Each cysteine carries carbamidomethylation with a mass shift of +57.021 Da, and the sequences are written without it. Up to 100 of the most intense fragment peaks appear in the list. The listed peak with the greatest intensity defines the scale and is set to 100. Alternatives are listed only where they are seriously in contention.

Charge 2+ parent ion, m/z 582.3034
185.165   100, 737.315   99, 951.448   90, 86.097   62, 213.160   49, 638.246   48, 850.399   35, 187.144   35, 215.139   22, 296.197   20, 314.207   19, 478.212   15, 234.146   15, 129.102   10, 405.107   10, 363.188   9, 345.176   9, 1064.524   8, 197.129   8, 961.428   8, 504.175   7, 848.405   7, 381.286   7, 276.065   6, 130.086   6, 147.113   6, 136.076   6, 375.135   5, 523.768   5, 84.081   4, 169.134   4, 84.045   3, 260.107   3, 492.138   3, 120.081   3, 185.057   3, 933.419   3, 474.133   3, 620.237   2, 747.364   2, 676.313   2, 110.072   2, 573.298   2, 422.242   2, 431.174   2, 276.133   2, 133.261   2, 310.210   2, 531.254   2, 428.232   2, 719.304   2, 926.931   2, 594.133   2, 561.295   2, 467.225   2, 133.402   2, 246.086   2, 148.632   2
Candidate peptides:
1. VLTIVCDESK (99%)
PTMs: only the fixed ones | Monoisotopic mass: 1162.5904 Da | Protein: Eukaryotic translation initiation factor 3 subunit I (TIF34, A0A2J8CEY5) | Species: Verticillium dahliae | Residues whose order the peaks leave open: none
Fragment ions:
- 185.165: a2
- 737.315: y6
- 951.448: y8
- 86.097: immonium L/I
- 213.160: b2
- 638.246: y5
- 850.399: y7
- 187.144: internal LT-CO
- 215.139: internal LT
- 296.197: b3-H2O
- 314.207: b3
- 478.212: y4
- 234.146: y2
- 129.102: y1-H2O
- 405.107: internal CDE
- 363.188: y3
- 345.176: y3-H2O
- 1064.524: y9
- 197.129: internal LT-H2O
- 504.175: internal VCDE
- 276.065: internal CD
- 130.086: y1-NH3
- 147.113: y1
- 375.135: internal VCD
- 523.768: y9-H2O++
- 84.081: immonium K-NH3
- 84.045: immonium E-H2O
- 260.107: internal VC
- 492.138: internal CDES
- 620.237: y5-H2O
- 573.298: precursor-H2O++
- 719.304: y6-H2O
- 467.225: y8-H2O++

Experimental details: Biological source: Verticillium dahliae JR2. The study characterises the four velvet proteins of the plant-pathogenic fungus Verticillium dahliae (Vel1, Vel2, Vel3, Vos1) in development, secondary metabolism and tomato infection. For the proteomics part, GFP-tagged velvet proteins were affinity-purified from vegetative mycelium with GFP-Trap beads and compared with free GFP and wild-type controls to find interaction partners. Sample conditions: strain: JR2; material: mycelium; medium: potato dextrose medium; time: 72 h growth; extract: GFP-Trap affinity pull-down. The digesting enzyme was trypsin. Acquisition instrument: Q Exactive HF. Fragment peaks have been charge-reduced to 1+ wherever their charge could be determined.